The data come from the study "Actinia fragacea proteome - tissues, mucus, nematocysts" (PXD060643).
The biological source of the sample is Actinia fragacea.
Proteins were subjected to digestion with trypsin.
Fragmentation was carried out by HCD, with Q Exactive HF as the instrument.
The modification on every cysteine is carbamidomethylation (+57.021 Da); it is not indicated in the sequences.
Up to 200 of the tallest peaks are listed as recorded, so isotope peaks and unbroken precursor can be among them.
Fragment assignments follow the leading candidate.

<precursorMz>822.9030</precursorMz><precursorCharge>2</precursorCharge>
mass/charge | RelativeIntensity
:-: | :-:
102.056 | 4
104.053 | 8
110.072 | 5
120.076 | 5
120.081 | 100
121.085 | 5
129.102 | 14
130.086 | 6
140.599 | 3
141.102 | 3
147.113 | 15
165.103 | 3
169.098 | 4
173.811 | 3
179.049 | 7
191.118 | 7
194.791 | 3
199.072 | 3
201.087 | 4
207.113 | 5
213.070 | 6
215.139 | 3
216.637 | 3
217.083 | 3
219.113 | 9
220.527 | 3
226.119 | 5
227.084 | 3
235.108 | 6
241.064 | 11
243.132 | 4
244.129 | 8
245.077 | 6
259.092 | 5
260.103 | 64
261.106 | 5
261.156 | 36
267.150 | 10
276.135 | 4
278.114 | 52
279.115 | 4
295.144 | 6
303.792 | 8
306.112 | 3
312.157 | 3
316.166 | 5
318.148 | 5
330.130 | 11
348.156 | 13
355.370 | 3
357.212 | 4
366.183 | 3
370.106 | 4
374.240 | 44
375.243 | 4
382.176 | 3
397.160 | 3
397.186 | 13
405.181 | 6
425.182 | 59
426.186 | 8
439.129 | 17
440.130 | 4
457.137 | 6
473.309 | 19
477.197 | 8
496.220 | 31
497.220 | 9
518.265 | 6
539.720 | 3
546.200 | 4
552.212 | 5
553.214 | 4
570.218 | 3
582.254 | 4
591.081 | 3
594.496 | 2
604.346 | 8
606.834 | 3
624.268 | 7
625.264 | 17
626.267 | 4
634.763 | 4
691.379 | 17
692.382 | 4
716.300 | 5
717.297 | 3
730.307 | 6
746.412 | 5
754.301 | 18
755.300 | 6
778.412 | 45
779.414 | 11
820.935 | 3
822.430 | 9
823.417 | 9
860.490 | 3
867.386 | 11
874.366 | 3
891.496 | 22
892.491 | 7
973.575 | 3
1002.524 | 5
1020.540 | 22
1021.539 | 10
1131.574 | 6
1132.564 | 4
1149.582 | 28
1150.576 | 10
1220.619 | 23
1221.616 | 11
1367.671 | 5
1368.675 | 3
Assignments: 120.081 Imm-F, 260.103 b2-H2O, 425.182 b3, 278.114 b2, 778.412 y7, 374.240 y3, 261.156 y2, 496.220 b4, 1149.582 y10, 1220.619 y11, 891.496 y8, 1020.540 y9, 473.309 y4, 754.301 b6, 691.379 y6, 625.264 b5, 147.113 y1, 129.102 y1-H2O, 348.156 int FAE, 397.186 a3, 1221.616 y11+i, 779.414 y7+i, 867.386 b7, 330.130 int AEE, 1021.539 y9+i, 267.150 int FF-CO, 1150.576 y10+i, 219.113 int FA, 497.220 b4+i, 426.186 b3+i, 604.346 y5, 477.197 int FAEE, 244.129 y2-NH3, 104.053 Imm-M, 191.118 int FA-CO, 295.144 int FF, 130.086 y1-NH3, 405.181 int SSMV, 1131.574 y10-H2O, 755.300 b6+i, 318.148 int SMV, 261.106 b2-H2O+i, 121.085 Imm-F+i, 259.092 int EE, 1002.524 y9-H2O, 626.267 b5+i, 692.382 y6+i, 375.243 y3+i, 201.087 int AE, 357.212 y3-NH3, 279.115 b2+i, 102.056 Imm-E, 243.132 int EI, 306.112 int SSM, 366.183 int FFA, 215.139 int EI-CO
Potential peptides:
* [Carbamyl]-SFFAEEISSMVLNK (0.90)
Modifications: carbamylation on the N-terminus | Theoretical neutral mass: 1643.7865 Da | Error: +3.0 ppm | Source protein: Heat shock cognate 71 kDa protein (LOC116288647, A0A6P8HFH9) | Location: 113-126 | Residues the ladder does not order: S1-F2